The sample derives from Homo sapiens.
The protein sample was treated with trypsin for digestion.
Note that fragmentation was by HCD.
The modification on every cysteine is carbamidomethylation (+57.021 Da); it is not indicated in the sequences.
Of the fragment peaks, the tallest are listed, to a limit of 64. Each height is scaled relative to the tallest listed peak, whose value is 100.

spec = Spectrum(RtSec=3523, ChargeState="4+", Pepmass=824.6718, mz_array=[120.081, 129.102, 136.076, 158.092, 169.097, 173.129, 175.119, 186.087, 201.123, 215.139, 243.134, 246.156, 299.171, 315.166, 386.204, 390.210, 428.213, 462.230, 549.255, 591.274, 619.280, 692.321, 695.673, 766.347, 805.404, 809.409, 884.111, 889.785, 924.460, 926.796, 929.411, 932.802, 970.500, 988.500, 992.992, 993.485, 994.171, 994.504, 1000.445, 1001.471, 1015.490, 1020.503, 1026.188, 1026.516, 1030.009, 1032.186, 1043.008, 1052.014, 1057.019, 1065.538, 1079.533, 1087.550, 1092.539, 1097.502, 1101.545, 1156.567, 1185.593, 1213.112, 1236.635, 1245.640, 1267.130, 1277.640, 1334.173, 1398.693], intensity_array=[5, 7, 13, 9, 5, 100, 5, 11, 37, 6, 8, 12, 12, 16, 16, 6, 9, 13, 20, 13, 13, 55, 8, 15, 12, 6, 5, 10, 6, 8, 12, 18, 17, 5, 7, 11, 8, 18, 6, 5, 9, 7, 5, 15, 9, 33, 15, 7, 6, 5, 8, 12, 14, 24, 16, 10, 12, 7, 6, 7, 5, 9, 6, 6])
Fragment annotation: y1-NH3+ 158.092, a2+ 173.129, y1+ 175.119, internal-NA 186.087, b2+ 201.123, internal-TL 215.139, internal-LE 243.134, y2+ 246.156, internal-NAL 299.171, b3+ 315.166, b4+ 386.204, internal-NALE 428.213, y4+ 462.230, y5+ 591.274, y6+ 692.321, y7+ 805.404, y23+++ 889.785, y16++ 924.460, y24+++ 932.802, y25+++ 970.500, y17++ 992.992, y17++ isotope 993.485, y26+++ 994.171, y26+++ isotope 994.504, y9+ 1020.503, y27+++ 1032.186, y18++ 1057.019, y19++ 1092.539, y20++ 1156.567, y21++ 1213.112, b22-H2O++ 1236.635, b22++ 1245.640, y22++ 1277.640, y23++ 1334.173, y24++ 1398.693
Best hit: TVNALEIELQAQHNLRDSLENTLTESEAR selected as M+1
Conf.: 90%
Mods: none | Theoretical neutral mass: 3293.6488 Da | Matched intensity: 66% | Backbone bonds with an ion: 19 of 28 | Measured neutral mass: 3294.658 Da (M+1 peak)